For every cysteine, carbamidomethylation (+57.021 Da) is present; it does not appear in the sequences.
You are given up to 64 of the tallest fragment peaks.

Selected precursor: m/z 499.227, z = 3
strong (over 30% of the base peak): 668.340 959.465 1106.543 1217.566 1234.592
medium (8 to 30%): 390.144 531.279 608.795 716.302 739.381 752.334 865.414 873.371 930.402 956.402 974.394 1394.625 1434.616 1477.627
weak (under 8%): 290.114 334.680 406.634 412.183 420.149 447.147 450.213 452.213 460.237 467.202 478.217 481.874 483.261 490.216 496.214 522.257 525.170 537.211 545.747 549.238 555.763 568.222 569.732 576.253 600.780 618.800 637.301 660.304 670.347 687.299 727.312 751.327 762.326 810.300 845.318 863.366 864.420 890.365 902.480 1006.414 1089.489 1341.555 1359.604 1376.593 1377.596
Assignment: TCQFGYAHADTPK, probability 0.99
Formula: C65H94N18O21S; Calculated monoisotopic mass: 1494.6562 Da; Measured neutral mass: 1494.659 Da
Peak labels: y11-NH3 (1217.566), y10 (1106.543), y9 (959.465), y11 (1234.592), y6 (668.340), y5 (531.279), y12 (1394.625), y11-H2O++ (608.795), y7 (739.381), b3 (390.144), y4 (460.237), y12-NH3 (1377.596), y6++ (334.680), y10-NH3 (1089.489), b4 (537.211), y12-H2O (1376.593)

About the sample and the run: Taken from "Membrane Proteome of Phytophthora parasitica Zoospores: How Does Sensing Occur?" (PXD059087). Taxon: Phytophthora nicotianae. The sample: material: zoospore flagella membrane fraction; time: zoospore stage; medium: V8 liquid medium, then 2% water agar for 7 days, zoospores released in water; extract: membrane-enriched (Mem-PER), SDS-PAGE gel band in-gel tryptic digest. The peptides come from proteins digested with trypsin. Spectra were acquired on timsTOF Pro.